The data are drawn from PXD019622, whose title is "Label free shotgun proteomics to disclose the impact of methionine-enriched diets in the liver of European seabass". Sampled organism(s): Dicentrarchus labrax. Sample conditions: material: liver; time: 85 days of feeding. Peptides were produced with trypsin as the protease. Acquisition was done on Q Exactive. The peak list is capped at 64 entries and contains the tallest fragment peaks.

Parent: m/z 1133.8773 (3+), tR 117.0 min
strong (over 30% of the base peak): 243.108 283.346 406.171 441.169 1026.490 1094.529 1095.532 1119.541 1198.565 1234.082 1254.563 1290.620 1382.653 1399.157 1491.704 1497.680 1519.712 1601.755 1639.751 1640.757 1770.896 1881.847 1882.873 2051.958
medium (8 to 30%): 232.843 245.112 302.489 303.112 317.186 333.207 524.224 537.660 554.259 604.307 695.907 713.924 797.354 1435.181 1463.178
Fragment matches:
243.108  internal NQ
303.112  internal AC(+57.02)A
604.307  b7
797.354  y6
1026.490  y18^2
1094.529  y9
1095.532  y9 iso1
1198.565  y21^2
1234.082  y22^2
1254.563  y10
1290.620  y23^2
1382.653  y11
1497.680  y12
1519.712  y29^2
1639.751  y14
1640.757  y14 iso1
1881.847  y16
2051.958  y18
Assignment: VVYGGGASEIAC(+57.02)ALAVNQAADKC(+57.02)PSLEQYAMR [probable]
Elemental formula: C144H231N41O48S3
Calculated mass: 3398.6057 Da
Precursor mass error: +1.3 ppm
Intensity explained: 56%
Cleavages seen: 13 of 31
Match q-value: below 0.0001
Observed mass: 3398.610 Da
Residues the ladder does not order: V1-Y3, G4-A7, S8-E9, C12-L14, A15-V16, N17-Q18, P24-L26, E27-R32